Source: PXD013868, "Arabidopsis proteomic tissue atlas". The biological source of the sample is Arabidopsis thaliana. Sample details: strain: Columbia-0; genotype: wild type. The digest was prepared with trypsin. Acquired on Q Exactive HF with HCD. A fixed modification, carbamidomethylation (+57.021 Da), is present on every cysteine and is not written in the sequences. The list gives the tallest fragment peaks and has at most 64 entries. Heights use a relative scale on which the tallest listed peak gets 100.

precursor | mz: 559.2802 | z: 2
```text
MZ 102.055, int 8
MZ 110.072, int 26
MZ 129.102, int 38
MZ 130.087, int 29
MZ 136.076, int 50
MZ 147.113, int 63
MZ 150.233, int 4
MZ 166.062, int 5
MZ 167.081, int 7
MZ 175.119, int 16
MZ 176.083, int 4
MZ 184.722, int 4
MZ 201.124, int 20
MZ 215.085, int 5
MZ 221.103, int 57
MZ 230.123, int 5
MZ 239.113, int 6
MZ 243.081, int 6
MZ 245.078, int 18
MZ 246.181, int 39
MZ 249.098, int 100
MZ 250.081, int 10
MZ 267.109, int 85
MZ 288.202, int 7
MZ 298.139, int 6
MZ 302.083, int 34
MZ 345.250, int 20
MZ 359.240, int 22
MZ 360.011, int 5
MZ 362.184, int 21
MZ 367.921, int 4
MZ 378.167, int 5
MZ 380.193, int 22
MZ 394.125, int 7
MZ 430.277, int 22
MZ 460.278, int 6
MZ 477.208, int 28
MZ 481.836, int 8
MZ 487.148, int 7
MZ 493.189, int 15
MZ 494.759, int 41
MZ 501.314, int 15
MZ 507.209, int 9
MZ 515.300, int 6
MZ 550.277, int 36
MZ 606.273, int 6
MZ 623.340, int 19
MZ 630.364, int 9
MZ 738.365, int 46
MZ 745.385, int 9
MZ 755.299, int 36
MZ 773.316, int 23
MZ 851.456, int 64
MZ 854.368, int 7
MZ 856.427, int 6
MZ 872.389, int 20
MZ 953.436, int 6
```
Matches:
* EHLDYDVVK 99%
Formula: C50H76N12O17; Theoretical neutral mass: 1116.5451 Da; Precursor error: +0.6 ppm; Share of listed intensity explained: 70%; Bonds covered: 8 of 8; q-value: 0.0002; Residues the ladder does not order: none
Explained peaks:
* 147.113 = y1
* 246.181 = y2
* 345.250 = y3
* 460.278 = y4
* 623.340 = y5
* 738.365 = y6
* 851.456 = y7
* 494.759 = y8^2
* 267.109 = b2
* 380.193 = b3
* 773.316 = b6
* 129.102 = y1-H2O
* 130.087 = y1-NH3
* 249.098 = b2-H2O
* 362.184 = b3-H2O
* 477.208 = b4-H2O
* 755.299 = b6-H2O
* 854.368 = b7-H2O
* 953.436 = b8-H2O
* 102.055 = a1
* 239.113 = a2
* 550.277 = p-H2O^2
* 378.167 = internal YDV
* 394.125 = internal DYD
* 507.209 = internal LDYD
* 110.072 = imm. H
* 136.076 = imm. Y